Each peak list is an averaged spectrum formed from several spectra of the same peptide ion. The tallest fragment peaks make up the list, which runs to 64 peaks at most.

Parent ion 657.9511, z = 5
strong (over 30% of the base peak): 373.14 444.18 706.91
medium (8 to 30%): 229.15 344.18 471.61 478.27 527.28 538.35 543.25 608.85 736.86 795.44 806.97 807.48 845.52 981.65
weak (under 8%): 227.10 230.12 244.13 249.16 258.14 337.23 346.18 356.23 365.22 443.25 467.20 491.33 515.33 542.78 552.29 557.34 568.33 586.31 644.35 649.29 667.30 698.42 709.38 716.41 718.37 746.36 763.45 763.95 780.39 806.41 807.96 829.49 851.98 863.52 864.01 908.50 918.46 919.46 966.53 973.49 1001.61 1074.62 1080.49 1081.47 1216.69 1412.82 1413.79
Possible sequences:
  SLGFFDLSSIDSQYLSIPVSQGVHAVHLLR, fairly confident, 90%
Modified residues: none
Molecular formula: C150H233N39O44
Theoretical neutral mass: 3284.7194 Da
Bond coverage: 12 of 29
Interpreted peaks: 706.91 y13(2+) | 608.85 y11(2+) | 471.61 y13(3+) | 845.52 y7 | 806.97 y15(2+) | 807.48 y15(2+)+i | 538.35 y4 | 1216.69 y11 | 1001.61 y9 | 763.95 y14(2+)+i | 258.14 b3 | 1412.82 y13 | 649.29 b6-H2O | 667.30 b6 | 780.39 b7 | 863.52 y16(2+) | 864.01 y16(2+)+i | 763.45 y14(2+) | 552.29 b5 | 467.20 internal GFFD

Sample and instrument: Sample source (organism): Escherichia coli. The data were collected using HCD fragmentation.